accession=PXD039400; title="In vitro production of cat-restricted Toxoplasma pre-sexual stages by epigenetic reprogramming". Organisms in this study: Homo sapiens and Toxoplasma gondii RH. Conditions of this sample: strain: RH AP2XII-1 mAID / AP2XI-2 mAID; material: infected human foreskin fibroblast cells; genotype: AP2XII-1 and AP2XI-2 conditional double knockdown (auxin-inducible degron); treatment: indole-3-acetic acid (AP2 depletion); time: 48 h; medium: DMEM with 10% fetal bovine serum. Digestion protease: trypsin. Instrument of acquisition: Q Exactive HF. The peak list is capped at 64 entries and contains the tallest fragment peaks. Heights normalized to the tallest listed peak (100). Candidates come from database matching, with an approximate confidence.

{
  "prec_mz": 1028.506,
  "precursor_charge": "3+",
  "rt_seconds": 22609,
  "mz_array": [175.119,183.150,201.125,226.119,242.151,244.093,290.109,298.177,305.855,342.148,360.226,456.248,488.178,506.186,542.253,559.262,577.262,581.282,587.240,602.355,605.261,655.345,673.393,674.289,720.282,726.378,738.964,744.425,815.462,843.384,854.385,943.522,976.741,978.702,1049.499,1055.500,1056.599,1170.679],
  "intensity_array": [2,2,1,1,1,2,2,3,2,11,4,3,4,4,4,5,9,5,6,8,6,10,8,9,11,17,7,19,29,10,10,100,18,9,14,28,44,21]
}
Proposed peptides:
1. GTEW[Dioxidation]VDPEDPTVIAENELLGAAAAIEAAAK: 35%
Observed mass: 3082.496 Da
Peak identities: 360.23 = y4 | 602.36 = y6 | 673.39 = y7 | 744.43 = y8 | 815.46 = y9 | 943.52 = y11 | 1056.60 = y12 | 506.19 = b4 | 605.26 = b5 | 720.28 = b6 | 201.13 = y2-17 | 488.18 = b4-18 | 587.24 = b5-18 | 577.26 = a5 | 242.15 = internal LGA | 244.09 = internal EN | 298.18 = internal PTV